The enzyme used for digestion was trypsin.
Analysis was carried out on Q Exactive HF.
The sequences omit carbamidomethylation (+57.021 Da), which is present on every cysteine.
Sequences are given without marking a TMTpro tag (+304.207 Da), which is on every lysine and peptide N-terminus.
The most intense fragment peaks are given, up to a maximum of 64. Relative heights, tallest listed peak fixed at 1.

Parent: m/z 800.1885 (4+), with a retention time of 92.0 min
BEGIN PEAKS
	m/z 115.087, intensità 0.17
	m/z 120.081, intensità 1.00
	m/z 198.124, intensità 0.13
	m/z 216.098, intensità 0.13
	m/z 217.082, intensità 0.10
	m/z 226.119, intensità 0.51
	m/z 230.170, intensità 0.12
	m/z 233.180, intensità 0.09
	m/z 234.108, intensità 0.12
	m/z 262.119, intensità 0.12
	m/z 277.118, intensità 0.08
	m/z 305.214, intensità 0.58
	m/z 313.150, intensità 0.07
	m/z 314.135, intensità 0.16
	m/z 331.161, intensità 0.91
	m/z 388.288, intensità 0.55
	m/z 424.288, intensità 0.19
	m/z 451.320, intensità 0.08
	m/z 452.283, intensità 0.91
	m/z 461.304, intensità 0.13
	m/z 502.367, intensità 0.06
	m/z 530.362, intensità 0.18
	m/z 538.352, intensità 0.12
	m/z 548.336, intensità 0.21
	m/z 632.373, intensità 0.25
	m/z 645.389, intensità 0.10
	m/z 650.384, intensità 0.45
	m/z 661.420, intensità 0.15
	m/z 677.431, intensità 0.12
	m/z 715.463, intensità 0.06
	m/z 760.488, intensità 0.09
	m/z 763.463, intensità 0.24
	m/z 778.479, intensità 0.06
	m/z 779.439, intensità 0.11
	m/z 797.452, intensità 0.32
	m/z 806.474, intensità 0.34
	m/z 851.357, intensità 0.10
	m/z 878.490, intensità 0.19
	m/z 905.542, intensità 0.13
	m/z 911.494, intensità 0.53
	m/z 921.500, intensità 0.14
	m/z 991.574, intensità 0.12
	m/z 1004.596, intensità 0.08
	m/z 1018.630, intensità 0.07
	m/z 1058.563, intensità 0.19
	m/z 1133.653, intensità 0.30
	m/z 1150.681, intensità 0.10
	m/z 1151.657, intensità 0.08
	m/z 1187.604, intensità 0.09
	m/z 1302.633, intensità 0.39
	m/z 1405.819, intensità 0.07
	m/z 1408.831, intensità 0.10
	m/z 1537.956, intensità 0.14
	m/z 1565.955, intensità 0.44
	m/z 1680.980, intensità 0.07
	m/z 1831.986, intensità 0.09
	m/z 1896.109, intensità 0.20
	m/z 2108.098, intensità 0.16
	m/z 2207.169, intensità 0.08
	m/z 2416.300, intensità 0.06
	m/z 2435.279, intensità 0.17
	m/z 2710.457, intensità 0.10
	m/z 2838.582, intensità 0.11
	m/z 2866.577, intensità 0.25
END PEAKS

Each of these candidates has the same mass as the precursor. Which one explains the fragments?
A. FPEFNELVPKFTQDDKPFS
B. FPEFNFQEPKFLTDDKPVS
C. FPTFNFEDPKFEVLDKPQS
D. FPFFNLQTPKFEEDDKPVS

C, that is, FPTFNFEDPKFEVLDKPQS. The b and y ions that match come to 2 for A, 1 for B, 17 for C and 1 for D.

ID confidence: 0.99
Fragment matches: {"y2+": 234.108, "y3+": 331.161, "y4+": 763.463, "y5+": 878.490, "y6+": 991.574, "y11+": 1896.109, "b1+": 452.283, "b3+": 650.384, "b4+": 797.452, "b5+": 911.494, "b6+": 1058.563, "b7+": 1187.604, "b8+": 1302.633, "b10+": 1831.986, "b12+": 2108.098, "b13+": 2207.169, "b15+": 2435.279, "y2-H2O+": 216.098, "y2-NH3+": 217.082, "y3-H2O+": 313.150, "y3-NH3+": 314.135, "b3-H2O+": 632.373, "b4-H2O+": 779.439, "a1+": 424.288, "int(PQ-CO)": 198.124, "int(PQ)": 226.119, "int(FN)": 262.119, "int(FE)": 277.118, "int(PK-CO)": 502.367, "int(PK)": 530.362, "int(DK)": 548.336, "int(DPK)": 645.389, "int(LDK)": 661.420, "int(PKF)": 677.431, "int(VLDK)": 760.488, "int(PKFE)": 806.474, "int(PKFEV)": 905.542, "int(PKFEVL)": 1018.630, "immonium F": 120.081, "intact tag": 305.214}